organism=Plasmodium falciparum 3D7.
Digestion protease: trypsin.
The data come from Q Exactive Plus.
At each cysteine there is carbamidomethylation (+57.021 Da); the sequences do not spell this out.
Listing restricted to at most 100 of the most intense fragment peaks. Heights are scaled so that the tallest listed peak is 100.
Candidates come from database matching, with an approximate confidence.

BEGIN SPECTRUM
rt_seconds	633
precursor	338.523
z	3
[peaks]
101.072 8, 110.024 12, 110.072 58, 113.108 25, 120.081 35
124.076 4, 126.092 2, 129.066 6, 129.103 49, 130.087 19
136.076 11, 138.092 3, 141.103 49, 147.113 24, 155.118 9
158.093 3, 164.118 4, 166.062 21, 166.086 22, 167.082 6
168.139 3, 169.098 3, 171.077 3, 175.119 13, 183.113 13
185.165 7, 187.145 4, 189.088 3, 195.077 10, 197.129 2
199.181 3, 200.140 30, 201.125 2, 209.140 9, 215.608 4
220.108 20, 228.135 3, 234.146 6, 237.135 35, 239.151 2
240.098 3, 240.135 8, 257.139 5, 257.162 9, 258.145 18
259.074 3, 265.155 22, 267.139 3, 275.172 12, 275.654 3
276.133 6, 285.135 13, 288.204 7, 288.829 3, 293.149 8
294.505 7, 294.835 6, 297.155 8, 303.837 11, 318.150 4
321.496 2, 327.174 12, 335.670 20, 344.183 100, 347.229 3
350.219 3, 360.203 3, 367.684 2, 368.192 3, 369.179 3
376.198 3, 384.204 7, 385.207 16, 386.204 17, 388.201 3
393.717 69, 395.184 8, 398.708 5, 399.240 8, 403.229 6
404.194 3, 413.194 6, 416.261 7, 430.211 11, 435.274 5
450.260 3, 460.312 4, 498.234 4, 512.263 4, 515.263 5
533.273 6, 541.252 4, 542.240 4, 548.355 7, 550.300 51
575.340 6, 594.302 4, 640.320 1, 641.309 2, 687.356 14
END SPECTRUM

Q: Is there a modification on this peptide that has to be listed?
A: The answer is no.

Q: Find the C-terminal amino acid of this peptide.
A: K, lysine.

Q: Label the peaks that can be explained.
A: 101.072: imm. Q, 110.072: imm. H, 120.081: imm. F, 129.103: y1-H2O, 130.087: y1-NH3, 138.092: y2^2+, 147.113: y1, 200.140: a2, 209.140: internal VH-CO, 228.135: b2, 237.135: internal VH, 257.139: internal HF-CO, 257.162: y2-H2O, 258.145: y2-NH3, 267.139: y4-NH3^2+, 275.172: y2, 275.654: y4^2+, 276.133: internal FQ, 285.135: internal HF, 335.670: y5-NH3^2+, 344.183: y5^2+, 350.219: internal LVH, 384.204: internal VHF, 385.207: y6-NH3^2+, 386.204: y3-NH3, 393.717: y6^2+, 403.229: y3, 404.194: internal FQQ, 413.194: internal HFQ, 450.260: y7^2+, 512.263: internal VHFQ, 533.273: y4-NH3, 541.252: internal HFQQ, 550.300: y4, 594.302: b5-NH3, 687.356: y5

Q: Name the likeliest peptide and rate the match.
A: NLVHFQQK
Match probability: 99%

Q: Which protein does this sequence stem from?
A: 60S ribosomal protein L24, putative (PF3D7_1309100, Q8IEM3), residues 133 to 140.

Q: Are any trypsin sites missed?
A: No site was missed.

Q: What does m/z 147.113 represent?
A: The ion at m/z 147.113 is y1, corresponding to the last residue (K), charge 1+.